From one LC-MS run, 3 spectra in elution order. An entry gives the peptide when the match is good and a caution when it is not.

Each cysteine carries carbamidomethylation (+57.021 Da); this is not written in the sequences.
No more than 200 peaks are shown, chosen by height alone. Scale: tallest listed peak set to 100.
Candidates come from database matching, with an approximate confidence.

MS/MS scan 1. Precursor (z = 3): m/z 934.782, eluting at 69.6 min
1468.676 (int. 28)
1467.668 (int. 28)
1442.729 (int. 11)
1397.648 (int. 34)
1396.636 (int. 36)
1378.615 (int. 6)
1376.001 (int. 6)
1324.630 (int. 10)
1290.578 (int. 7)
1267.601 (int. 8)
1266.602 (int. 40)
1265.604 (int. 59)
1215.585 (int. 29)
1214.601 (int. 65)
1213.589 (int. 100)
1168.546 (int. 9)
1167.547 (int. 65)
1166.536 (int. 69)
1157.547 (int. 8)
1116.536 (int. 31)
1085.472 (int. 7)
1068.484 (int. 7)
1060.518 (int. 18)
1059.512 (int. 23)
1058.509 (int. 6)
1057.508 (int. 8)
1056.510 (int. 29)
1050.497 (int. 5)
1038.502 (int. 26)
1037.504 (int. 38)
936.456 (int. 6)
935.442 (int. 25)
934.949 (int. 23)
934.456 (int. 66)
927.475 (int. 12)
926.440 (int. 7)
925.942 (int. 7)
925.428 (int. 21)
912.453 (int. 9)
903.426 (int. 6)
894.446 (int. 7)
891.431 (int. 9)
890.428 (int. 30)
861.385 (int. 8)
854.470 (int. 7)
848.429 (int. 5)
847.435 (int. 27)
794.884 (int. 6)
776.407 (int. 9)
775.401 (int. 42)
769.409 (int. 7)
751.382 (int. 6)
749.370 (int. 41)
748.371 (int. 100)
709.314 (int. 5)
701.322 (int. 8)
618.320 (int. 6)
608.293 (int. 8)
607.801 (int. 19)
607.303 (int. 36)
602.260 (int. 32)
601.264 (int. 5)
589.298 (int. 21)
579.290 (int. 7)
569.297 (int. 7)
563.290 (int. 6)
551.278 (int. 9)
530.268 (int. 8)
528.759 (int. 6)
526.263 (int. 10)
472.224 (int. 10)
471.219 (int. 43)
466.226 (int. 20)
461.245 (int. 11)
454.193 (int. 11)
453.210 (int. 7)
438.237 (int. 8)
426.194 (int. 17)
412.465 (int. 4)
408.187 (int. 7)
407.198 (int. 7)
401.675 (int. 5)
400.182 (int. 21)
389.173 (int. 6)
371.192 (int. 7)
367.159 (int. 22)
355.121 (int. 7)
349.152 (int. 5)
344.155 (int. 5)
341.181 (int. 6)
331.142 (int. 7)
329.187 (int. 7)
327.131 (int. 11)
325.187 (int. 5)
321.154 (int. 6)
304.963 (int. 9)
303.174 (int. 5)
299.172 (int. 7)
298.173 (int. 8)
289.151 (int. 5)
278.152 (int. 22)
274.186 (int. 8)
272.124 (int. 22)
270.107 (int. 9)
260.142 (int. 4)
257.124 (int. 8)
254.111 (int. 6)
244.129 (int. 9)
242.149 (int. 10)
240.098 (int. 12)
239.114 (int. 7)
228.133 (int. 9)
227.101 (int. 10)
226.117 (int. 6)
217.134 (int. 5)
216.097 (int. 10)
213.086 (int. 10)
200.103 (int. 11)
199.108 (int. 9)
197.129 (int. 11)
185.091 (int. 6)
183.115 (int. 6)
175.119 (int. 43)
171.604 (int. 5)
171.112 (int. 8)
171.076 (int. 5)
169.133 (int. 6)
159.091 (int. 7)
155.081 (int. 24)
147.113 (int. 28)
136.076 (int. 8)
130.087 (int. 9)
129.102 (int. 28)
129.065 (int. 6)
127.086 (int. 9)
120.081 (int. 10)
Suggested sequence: VPTPSSVTSAETSSQQPGPDVPMLEMK isolated at M+2
Confidence: 99%
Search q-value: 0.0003
Peak assignments:
y(1)	147.113
y(2)	278.152
y(3)	407.198
y(6)	748.371
y(7)	847.435
y(9)	1059.512
y(9)^2	530.268
y(10)	1116.536
y(11)	1213.589
y(11)^2	607.303
b(2)	197.129
b(3)	298.173
b(6)	569.297
b(8)	769.409
b(10)	927.475
b(11)	1056.510
b(12)	1157.547
y(1)-18	129.102
y(1)-17	130.087
y(2)-18	260.142
y(12)-17	1324.630
b(6)-18	551.278
b(8)-18	751.382
a(2)	169.133
int PSS-18	254.111
int GPD	270.107
int PSS	272.124
int SQQ	344.155
int PGPD	367.159
int PSSV	371.192
int PGPDV	466.226
y(11)^2 13C	607.801
y(6) 13C	749.370
b(11) 13C	1057.508
b(11) 13C2	1058.509
y(9) 13C	1060.518
y(11) 13C	1214.601

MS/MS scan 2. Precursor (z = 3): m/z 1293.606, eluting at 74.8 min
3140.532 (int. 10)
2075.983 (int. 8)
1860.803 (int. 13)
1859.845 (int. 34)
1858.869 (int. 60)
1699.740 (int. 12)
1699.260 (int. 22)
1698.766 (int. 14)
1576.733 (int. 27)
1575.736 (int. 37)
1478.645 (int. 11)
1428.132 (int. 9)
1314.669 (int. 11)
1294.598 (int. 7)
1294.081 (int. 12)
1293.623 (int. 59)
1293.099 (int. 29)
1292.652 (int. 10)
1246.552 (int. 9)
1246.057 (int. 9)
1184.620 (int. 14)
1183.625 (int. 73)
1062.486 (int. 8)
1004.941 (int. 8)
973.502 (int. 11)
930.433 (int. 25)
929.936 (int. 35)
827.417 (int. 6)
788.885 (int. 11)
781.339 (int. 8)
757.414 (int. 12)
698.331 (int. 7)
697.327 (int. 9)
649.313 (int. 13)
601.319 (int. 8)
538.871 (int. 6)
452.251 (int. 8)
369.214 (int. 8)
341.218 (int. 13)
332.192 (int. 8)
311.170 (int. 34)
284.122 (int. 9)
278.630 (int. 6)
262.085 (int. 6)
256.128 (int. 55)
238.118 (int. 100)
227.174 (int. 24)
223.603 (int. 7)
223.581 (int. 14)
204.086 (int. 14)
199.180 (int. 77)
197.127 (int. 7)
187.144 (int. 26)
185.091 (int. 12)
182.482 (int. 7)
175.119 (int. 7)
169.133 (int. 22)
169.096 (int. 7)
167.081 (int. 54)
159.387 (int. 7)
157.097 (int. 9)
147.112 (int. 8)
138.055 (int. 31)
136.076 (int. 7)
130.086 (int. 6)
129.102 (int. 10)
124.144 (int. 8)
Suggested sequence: IIPSAPVNMTTYVADTESEPADTCMPLSERPEEVK isolated at M+1
Confidence: 90%
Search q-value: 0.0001; Protein: Nibrin (Nbn, Q9R207)
Peak assignments:
y(1)	147.112
y(5)	601.319
y(6)	757.414
y(8)	973.502
y(10)	1183.625
y(11)	1314.669
y(13)	1575.736
y(16)	1858.869
y(16)^2	929.936
y(22)^2	1246.057
y(30)^2	1698.766
b(2)	227.174
y(1)-18	129.102
y(1)-17	130.086
y(11)-17^2	649.313
a(2)	199.180
int PSA-18	238.118
int PSA	256.128
int PAD	284.122
int PVN	311.170
int IPSA	369.214
int PSAPV	452.251
imm(Y)	136.076
y(16)^2 13C	930.433
y(10) 13C	1184.620
y(22)^2 13C	1246.552
y(13) 13C	1576.733
y(30)^2 13C	1699.260

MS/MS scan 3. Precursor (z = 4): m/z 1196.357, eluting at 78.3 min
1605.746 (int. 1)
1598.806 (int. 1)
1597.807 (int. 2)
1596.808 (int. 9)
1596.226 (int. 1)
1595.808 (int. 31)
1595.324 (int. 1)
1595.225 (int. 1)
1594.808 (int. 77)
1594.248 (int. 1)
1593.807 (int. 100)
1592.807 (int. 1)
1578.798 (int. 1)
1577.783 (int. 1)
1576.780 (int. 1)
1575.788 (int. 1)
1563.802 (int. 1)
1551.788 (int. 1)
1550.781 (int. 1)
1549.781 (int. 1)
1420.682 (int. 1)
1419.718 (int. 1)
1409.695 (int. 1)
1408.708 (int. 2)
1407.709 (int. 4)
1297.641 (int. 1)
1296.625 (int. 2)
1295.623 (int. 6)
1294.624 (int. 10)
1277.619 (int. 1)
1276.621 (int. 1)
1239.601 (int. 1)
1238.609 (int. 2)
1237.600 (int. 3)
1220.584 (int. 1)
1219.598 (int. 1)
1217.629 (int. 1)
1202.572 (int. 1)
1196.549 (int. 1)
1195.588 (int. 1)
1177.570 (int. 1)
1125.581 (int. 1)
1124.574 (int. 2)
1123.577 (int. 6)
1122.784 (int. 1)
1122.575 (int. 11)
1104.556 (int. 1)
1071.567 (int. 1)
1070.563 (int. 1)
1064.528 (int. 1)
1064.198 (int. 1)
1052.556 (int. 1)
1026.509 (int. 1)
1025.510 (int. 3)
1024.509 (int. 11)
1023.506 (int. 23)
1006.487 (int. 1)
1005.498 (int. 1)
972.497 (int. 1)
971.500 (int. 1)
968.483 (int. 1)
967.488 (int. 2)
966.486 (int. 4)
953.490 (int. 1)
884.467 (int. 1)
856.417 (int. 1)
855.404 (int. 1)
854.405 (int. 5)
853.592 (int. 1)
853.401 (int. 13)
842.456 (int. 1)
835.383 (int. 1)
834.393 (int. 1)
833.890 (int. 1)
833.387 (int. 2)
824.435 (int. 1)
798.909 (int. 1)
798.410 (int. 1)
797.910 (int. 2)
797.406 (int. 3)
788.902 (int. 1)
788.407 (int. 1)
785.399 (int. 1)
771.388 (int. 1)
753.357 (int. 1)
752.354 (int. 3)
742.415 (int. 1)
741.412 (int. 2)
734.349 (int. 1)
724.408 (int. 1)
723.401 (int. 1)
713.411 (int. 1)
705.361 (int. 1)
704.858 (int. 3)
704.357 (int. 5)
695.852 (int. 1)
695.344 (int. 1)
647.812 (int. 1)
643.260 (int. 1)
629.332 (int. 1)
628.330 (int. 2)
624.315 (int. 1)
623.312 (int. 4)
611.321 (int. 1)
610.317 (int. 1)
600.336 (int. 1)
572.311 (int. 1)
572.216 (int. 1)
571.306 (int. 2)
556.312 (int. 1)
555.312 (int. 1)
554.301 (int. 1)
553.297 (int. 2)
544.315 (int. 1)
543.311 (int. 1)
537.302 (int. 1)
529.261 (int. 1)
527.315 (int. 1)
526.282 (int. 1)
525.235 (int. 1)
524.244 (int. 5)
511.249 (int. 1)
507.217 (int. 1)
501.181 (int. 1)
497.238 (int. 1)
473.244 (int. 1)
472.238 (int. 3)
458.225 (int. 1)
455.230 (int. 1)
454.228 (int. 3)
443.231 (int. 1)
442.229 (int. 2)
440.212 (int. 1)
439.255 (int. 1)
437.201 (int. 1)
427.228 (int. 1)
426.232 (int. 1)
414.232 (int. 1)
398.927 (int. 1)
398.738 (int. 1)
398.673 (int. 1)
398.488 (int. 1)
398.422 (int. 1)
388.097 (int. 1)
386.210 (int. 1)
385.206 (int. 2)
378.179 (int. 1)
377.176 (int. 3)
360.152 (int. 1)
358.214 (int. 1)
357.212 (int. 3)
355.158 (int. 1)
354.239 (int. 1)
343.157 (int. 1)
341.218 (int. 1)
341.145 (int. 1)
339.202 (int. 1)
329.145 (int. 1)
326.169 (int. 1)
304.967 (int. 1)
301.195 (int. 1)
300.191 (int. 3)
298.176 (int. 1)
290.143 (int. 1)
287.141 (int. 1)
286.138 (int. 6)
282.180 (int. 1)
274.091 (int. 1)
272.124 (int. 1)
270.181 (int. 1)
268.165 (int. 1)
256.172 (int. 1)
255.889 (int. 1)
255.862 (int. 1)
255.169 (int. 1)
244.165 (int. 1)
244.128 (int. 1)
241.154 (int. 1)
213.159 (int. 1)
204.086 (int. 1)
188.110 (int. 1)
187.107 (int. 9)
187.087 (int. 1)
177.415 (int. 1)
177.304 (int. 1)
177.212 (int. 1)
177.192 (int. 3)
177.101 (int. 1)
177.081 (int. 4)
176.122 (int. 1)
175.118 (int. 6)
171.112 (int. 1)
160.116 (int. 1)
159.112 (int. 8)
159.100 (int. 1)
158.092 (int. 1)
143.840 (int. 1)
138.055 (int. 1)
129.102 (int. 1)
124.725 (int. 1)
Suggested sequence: ITTDPEVLATQLNSLPGLTYSPHVYSTPKHYIRFTSPFFSEK
Confidence: 35%
Peak assignments:
y(10)^2	623.312
y(20)^3	824.435
y(27)^2	1593.807
y(1)-18	129.102
b(3)-18	298.176
int LPG	268.165
int STP	286.138
int PEV	326.169
int LATQ	414.232
int PEVL	439.255
int STP 13C	287.141

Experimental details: The sample derives from Mus musculus. Conditions of this sample: material: male germ cells; fraction: fraction 2. Digestion of the proteins employed trypsin. Spectra were acquired by HCD fragmentation; the instrument was Q Exactive HF.